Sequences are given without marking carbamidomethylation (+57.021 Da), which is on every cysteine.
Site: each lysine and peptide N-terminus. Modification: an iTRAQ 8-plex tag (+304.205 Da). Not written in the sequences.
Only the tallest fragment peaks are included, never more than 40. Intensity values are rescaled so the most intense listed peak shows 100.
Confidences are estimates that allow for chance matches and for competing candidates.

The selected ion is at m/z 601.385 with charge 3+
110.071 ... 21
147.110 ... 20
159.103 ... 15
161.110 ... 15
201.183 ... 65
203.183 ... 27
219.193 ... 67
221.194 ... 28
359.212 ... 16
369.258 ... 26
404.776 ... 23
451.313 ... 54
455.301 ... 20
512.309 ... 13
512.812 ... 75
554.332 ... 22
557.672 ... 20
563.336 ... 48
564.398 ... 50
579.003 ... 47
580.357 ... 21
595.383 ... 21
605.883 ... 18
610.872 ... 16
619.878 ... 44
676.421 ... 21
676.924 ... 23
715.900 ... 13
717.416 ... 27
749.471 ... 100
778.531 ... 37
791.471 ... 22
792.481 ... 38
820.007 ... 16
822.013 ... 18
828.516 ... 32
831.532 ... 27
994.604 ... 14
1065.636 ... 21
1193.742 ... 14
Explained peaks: {"y1": 451.31, "y2": 564.40, "y4": 778.53, "y6": 994.60, "y7": 1065.64, "b1++": 369.26, "b2++": 404.78, "b3++": 455.30, "b4++": 512.81, "b5++": 563.34, "b6++": 619.88, "b7++": 676.42, "b5-H2O++": 554.33, "b6-H2O++": 610.87, "prec-H2O+++": 595.38, "b7++ M+1": 676.92}
Sequences that fit:
#1 KATDTILK 99%
Mods: only the fixed ones
Calculated monoisotopic mass: 1801.1441 Da
Explained intensity: 42%
Observed mass: 1801.133 Da
Order not fixed by the main ion series: none

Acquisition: The sample derives from Phaeodactylum tricornutum. Conditions of this sample: material: cells; fraction: fraction 4. Run on LTQ Orbitrap Velos.